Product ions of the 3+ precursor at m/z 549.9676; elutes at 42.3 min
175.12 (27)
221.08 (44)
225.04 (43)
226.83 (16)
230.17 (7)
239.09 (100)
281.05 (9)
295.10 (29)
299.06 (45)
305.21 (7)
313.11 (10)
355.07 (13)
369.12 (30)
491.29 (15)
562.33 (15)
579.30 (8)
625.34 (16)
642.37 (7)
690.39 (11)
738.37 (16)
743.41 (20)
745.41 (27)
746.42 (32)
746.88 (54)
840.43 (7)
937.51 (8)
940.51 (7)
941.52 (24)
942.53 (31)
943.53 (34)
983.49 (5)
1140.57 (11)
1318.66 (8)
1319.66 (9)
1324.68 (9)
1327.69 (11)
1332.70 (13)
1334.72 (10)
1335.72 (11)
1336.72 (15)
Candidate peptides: {"(tmtpro)-WAQTNTPVRDR": "99%"}
Modified residues: a TMTpro tag on the N-terminus | Molecular formula: C65[13C]7H115N21[15N]2O21 | Monoisotopic mass: 1646.8813 Da | Share of listed intensity explained: 18% | Bonds covered: 6 of 10 | Measured neutral mass: 1646.881 Da
Fragment ions: 175.12 y1, 743.41 y6, 625.34 y5-NH3, 562.33 b2, 491.29 b1, 690.39 b3, 1140.57 y10-NH3, 579.30 y10^2, 642.37 y5, 840.43 y7-NH3, 305.21 cleaved tag

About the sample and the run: The proteins underwent trypsin digestion. The instrument in this experiment was Orbitrap Fusion Lumos.